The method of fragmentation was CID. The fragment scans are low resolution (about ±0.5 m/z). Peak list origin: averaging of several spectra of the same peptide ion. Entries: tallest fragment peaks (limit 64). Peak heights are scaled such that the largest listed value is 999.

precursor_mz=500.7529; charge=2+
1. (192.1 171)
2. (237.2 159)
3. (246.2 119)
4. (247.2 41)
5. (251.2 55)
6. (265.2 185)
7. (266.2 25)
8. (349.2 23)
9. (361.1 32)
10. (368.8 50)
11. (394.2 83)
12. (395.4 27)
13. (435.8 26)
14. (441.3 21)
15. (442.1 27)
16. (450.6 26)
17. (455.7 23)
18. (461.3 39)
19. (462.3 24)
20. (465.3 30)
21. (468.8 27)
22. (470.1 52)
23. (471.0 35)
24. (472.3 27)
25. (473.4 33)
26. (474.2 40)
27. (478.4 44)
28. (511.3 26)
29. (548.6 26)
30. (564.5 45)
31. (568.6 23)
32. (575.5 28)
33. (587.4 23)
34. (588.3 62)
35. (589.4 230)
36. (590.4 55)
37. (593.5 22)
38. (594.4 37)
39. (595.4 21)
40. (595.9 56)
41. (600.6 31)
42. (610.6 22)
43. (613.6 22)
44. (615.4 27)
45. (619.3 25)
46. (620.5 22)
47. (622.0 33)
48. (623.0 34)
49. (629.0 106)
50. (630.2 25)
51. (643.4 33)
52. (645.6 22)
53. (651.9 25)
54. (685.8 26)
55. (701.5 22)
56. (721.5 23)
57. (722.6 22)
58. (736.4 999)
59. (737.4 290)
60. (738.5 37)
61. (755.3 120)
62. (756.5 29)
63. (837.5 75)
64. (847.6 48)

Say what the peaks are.
ion	m/z
y2 +VK	246.2
y5 +VED	589.4
y6 +F	736.4
y7 +T	837.5
b2 +YT	265.2
b4 +FV	511.3
b6 +ED	755.3
y4-18	472.3
b3-18	394.2
a2	237.2
b3-18 M+1	395.4
y5 M+1	590.4
y6 M+1	737.4

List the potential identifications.
YTFVEDVK (very high, 99%)

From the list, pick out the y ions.
y2, y5, y6 and y7.

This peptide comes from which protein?
T-complex protein 1 subunit zeta (cct6, O94515), residues 359 to 366.